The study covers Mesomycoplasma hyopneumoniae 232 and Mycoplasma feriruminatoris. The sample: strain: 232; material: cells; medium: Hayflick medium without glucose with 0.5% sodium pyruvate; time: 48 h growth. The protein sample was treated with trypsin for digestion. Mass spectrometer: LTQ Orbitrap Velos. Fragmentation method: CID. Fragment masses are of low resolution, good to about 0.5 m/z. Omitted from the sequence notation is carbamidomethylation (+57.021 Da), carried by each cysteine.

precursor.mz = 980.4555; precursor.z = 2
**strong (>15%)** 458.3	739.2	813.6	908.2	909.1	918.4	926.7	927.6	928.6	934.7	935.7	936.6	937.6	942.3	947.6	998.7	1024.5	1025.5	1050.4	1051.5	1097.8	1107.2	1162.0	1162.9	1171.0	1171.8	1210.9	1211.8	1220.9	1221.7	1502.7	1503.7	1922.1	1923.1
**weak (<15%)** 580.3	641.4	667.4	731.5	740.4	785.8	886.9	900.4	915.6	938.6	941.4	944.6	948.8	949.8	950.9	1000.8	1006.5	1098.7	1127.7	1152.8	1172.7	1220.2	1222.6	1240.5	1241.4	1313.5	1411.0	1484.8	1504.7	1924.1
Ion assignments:
- y4+, 458.3
- y8+, 936.6
- y11+ +AVD, 1221.7
- b6+, 739.2
- b9+ +AVD, 1024.5
- b13+, 1502.7
- y8-H2O+, 918.4
- b9-H2O+, 1006.5
- b13-H2O+, 1484.8
- b6+ M+1, 740.4
- y8+ M+1, 937.6
- b9+ M+1, 1025.5
- y11+ M+1, 1222.6
- b13+ M+1, 1503.7
Sequence: VLELMDAVDSYIDSPVR with a calcium ion in place of two protons (+37.947 Da); the site is not settled (confidence 0.35)